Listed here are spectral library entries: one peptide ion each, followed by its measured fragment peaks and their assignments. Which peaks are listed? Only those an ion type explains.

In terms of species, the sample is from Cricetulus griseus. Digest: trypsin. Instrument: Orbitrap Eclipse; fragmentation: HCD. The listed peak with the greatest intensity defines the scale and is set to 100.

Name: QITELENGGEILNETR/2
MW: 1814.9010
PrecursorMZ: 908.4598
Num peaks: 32
175.119 22 y1
213.087 12 int TE-18
214.155 60 a2
231.098 23 int TE
242.150 29 b2
243.134 16 int EL
276.167 22 y2
325.188 11 b3-18
326.172 30 b3-17
343.198 12 b3
344.182 14 int ITE
405.210 12 y3
454.231 21 b4-18
455.214 26 b4-17
472.241 21 b4
519.253 35 y4
567.316 11 b5-18
568.299 13 b5-17
632.338 37 y5
745.421 27 y6
874.464 11 y7
899.454 89 precursor-18^2
931.486 24 y8
988.507 69 y9
1085.524 14 y10-17
1102.550 94 y10
1213.581 10 y11-18
1214.569 19 y11-17
1231.593 100 y11
1344.676 46 y12
1473.717 27 y13
1574.765 76 y14
Confidence in the match: almost certain, 99%

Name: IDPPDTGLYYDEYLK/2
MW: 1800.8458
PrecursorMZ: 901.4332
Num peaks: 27
147.113 4 y1
185.092 2 int DP-28
201.124 1 a2
213.087 2 int DP
229.119 2 b2
260.197 4 y2
310.140 4 int DPP
411.188 2 int PPDT
423.261 3 y3
552.305 4 y4
581.294 2 int PPDTGL
667.331 2 y5
729.845 1 y12-18^2
730.347 1 y12-18^2 M+1
738.850 7 y12^2
739.351 7 y12^2 M+1
778.371 3 y13-18^2
787.376 90 y13^2
787.877 100 y13^2 M+1
830.394 3 y6
993.458 5 y7
1106.542 1 y8
1163.563 4 y9
1264.611 4 y10
1379.636 3 y11
1476.690 10 y12
1573.741 2 y13
Confidence in the match: almost certain, 99%

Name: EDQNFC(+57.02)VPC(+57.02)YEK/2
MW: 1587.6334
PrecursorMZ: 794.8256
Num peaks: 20
136.076 7 immonium Y
147.113 7 y1
227.067 6 b2-18
244.093 6 int DQ
258.091 6 int PC(+57.02)
258.145 6 y2-18
276.156 5 y2
355.126 9 b3-18
421.154 6 int PC(+57.02)Y
439.220 9 y3
469.169 6 b4-18
470.153 5 b4-17
550.198 12 int PC(+57.02)YE
599.251 5 y4
616.238 16 b5-18
634.247 6 b5
696.303 100 y5
955.403 32 y7
1102.471 18 y8
1216.514 10 y9
Confidence in the match: almost certain, 99%

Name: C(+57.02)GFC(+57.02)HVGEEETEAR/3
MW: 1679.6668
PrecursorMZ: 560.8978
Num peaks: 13
175.119 43 y1
218.060 21 b2
246.157 39 y2
331.613 22 b5^2
476.247 50 y4
605.290 45 y5
658.781 25 y11^2
662.218 37 b5
732.315 23 y12^2
734.332 39 y6
760.826 46 y13^2
920.397 100 y8
1019.465 30 y9
Confidence in the match: almost certain, 99%